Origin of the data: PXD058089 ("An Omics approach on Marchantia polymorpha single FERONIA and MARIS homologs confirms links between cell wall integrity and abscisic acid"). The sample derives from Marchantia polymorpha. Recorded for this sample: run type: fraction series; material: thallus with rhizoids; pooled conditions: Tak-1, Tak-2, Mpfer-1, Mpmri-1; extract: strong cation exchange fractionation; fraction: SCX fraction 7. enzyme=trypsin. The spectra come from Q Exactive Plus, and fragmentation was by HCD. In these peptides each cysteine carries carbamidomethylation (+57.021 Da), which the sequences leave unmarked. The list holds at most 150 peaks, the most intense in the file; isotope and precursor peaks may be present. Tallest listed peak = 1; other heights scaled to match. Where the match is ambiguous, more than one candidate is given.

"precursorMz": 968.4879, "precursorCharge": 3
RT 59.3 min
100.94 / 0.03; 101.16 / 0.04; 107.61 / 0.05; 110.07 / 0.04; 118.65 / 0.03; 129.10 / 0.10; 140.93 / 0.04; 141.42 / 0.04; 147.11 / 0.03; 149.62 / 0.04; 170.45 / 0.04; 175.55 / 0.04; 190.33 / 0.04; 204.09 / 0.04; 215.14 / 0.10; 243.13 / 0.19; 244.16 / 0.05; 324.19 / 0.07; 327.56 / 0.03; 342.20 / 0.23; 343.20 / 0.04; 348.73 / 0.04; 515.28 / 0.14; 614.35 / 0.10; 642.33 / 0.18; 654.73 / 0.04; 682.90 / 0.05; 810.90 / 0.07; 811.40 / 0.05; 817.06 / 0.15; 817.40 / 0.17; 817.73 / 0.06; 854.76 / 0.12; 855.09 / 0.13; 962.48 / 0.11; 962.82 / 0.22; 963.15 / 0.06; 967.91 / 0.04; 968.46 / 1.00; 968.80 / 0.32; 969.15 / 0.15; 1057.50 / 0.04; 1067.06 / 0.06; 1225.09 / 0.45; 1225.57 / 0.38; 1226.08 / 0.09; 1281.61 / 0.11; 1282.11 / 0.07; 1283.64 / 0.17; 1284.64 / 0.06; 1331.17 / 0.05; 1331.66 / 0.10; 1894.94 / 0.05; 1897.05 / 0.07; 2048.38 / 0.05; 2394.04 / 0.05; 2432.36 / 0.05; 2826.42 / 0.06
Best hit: EIVLPTHEEESVKEPEAEKDVPSSPK
Estimated probability: 90%
Modifications: none | Formula: C126H203N31O47 | Calculated mass: 2902.4448 Da | Bonds covered: 9 of 25 | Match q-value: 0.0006 | Protein match: Uncharacterized protein (MARPO_0081s0068, A0A2R6WKH0) | Position in protein: 1376-1401 | Organism: Marchantia polymorpha | Precursor neutral mass: 2902.442 Da | Order not fixed by the main ion series: E1-I2, P5-H7, E8-E14, P15-D20, P22-S24
Peak assignments:
m/z 110.07: immonium H
m/z 129.10: y1-18
m/z 147.11: y1
m/z 215.14: a2
m/z 243.13: b2
m/z 244.16: y2
m/z 324.19: b3-18
m/z 342.20: b3
m/z 343.20: b3 13C
m/z 515.28: y5
m/z 614.35: y6
m/z 642.33: y12^2
m/z 810.90: b14^2
m/z 811.40: b14^2 13C
m/z 854.76: y23^3
m/z 855.09: y23^3 13C
m/z 962.48: p-18^3
m/z 962.82: p-17^3
m/z 963.15: p-17^3 13C
m/z 1057.50: y19^2
m/z 1225.09: y22^2
m/z 1281.61: y23^2
m/z 1282.11: y23^2 13C
m/z 1283.64: y12
m/z 1284.64: y12 13C
m/z 1331.17: y24^2